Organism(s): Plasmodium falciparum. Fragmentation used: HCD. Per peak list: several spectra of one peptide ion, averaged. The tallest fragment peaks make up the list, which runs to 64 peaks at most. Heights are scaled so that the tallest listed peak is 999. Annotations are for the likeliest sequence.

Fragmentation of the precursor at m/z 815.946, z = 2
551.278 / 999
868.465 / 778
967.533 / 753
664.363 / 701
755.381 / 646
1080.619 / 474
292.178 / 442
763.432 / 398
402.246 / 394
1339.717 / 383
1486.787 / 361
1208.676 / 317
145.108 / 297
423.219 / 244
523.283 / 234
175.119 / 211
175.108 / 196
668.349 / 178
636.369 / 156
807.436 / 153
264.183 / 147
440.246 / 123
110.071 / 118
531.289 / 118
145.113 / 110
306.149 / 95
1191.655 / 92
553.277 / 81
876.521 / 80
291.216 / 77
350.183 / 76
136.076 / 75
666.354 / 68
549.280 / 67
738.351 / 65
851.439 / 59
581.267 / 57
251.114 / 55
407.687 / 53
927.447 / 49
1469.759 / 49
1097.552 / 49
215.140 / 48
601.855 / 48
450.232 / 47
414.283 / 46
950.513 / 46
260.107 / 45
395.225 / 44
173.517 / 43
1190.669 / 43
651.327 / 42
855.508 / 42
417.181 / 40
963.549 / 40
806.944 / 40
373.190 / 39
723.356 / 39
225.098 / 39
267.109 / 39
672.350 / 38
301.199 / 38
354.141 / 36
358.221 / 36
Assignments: y1 +R 175.119; y4 +GGI 402.246; y5 +E 531.289; y6 +H 668.349; y7 +S 755.381; y8 +I 868.465; y9 +V 967.533; y10 +L 1080.619; y11 +Q 1208.676; y12 +M 1339.717; b1 +(+144.10)-F 292.178; b2 +M 423.219; b3 +Q 551.278; b4 +L 664.363; b5 +V 763.432; b6 +I 876.521; b7 +S 963.549; b11^2+ 672.350; y6-NH3 651.327; y7-NH3 738.351; y8-NH3 851.439; y9-NH3 950.513; y11-H2O 1190.669; y11-NH3 1191.655; a1 264.183; a2 395.225; a3 523.283; a4 636.369; parent-H2O^2+ 806.944; parent-NH3^2+ 807.436; internal SH 225.098; internal MQ 260.107; internal HE 267.109; internal SHE 354.141; internal MQL 373.190; immonium H 110.071; cleaved tag 145.108
Candidate: (+144.10)-FMQLVISHEGGIR [secure, 99%]
Monoisotopic mass: 1629.8783 Da; Cleavages seen: 11 of 12; Protein's organism: Plasmodium falciparum